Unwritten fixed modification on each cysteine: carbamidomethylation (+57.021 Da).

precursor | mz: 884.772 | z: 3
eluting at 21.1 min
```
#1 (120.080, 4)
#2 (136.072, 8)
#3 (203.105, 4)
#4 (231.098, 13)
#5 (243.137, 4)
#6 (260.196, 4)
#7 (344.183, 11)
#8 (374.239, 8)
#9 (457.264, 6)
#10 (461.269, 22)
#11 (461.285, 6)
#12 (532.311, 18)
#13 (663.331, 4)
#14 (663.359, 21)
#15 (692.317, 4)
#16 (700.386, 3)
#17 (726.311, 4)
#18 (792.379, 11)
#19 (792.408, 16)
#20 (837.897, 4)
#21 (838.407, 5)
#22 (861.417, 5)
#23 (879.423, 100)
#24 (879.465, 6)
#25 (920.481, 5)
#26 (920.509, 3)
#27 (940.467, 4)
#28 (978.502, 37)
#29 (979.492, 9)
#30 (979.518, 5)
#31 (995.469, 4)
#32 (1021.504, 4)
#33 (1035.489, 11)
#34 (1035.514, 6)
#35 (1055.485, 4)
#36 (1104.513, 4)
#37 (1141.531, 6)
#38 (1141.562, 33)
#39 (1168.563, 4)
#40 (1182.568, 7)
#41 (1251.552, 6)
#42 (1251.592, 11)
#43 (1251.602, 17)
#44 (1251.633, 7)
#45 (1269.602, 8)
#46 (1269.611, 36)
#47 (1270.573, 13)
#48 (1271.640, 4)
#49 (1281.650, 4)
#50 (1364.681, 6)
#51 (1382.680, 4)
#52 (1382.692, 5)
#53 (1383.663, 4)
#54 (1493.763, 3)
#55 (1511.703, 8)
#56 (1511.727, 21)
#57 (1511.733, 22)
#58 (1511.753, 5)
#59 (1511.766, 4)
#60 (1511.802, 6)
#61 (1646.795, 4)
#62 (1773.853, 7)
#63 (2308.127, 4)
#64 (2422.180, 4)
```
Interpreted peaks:
260.196: y2
374.239: y3
461.269: y4
532.311: y5
663.359: y6
792.379: y7
879.423: y8
978.502: y9
1141.562: y10
1383.663: y12
2422.180: y21
231.098: b2
344.183: b3
457.264: b4
700.386: b6
920.481: b8
1035.489: b9
1182.568: b10
1269.602: b11
1382.680: b12
1511.727: b13
837.897: b14²⁺
1773.853: b15
995.469: b17²⁺
861.417: y8-H2O
1251.592: b11-H2O
1364.681: b12-H2O
203.105: a2
120.080: imm. F
Best candidate: TELLDKGYDFSLEYVSEMASNLK (50%) or TELLDKGYDFSLEYVSEMASNIK (50%)

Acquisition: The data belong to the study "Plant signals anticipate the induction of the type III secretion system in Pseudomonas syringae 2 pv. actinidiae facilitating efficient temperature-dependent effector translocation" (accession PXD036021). Origin (species): Pseudomonas syringae. Proteolysis was carried out with trypsin. The mass spectrometer used for acquisition was TripleTOF 5600.